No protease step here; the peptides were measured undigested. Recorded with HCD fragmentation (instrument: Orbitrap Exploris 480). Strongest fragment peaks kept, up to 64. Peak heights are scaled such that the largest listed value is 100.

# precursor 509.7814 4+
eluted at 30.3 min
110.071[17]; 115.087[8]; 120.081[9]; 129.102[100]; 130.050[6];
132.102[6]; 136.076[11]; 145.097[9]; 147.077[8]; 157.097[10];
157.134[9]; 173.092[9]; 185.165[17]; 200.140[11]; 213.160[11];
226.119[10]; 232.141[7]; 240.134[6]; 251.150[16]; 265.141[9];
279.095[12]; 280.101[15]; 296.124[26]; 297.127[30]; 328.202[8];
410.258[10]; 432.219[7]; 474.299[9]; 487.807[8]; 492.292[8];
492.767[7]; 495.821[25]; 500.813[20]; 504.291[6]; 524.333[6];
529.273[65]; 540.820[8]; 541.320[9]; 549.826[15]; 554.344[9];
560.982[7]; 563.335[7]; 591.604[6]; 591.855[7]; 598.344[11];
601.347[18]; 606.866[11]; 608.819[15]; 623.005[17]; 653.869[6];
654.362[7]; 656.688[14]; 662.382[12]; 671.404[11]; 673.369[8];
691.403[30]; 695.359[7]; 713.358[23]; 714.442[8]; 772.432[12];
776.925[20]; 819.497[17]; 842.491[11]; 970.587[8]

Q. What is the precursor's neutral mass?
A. (m/z − 1.00728) × 4 = 2035.096 Da.

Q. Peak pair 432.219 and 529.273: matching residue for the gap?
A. The step is 97.054; proline (P) has residue mass 97.053 and matches it.

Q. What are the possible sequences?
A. ALRPYLQKQPQPSPAEGR
Estimated confidence: 99%

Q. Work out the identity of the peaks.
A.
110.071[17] ?; 115.087[8] ?; 120.081[9] ?; 129.102[100] ?; 130.050[6] ?;
132.102[6] ?; 136.076[11] Y immonium; 145.097[9] ?; 147.077[8] ?; 157.097[10] ?;
157.134[9] a2; 173.092[9] ?; 185.165[17] ?; 200.140[11] ?; 213.160[11] ?;
226.119[10] ?; 232.141[7] y2; 240.134[6] ?; 251.150[16] ?; 265.141[9] y5 2+;
279.095[12] ?; 280.101[15] ?; 296.124[26] ?; 297.127[30] ?; 328.202[8] ?;
410.258[10] ?; 432.219[7] y4; 474.299[9] ?; 487.807[8] ?; 492.292[8] ?;
492.767[7] ?; 495.821[25] ?; 500.813[20] ?; 504.291[6] ?; 524.333[6] ?;
529.273[65] y5; 540.820[8] b9-H2O 2+; 541.320[9] b9-H2O 2+ isotope; 549.826[15] b9 2+; 554.344[9] ?;
560.982[7] ?; 563.335[7] ?; 591.604[6] ?; 591.855[7] ?; 598.344[11] ?;
601.347[18] b5; 606.866[11] ?; 608.819[15] ?; 623.005[17] ?; 653.869[6] b11-NH3 2+;
654.362[7] ?; 656.688[14] ?; 662.382[12] b11 2+; 671.404[11] ?; 673.369[8] ?;
691.403[30] ?; 695.359[7] ?; 713.358[23] y7; 714.442[8] ?; 772.432[12] ?;
776.925[20] ?; 819.497[17] ?; 842.491[11] b7; 970.587[8] b8

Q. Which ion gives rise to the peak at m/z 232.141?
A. That peak, m/z 232.141, is y2: the last 2 residues (GR), charge 1+.

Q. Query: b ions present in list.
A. b5, b7, b8, b9 and b11.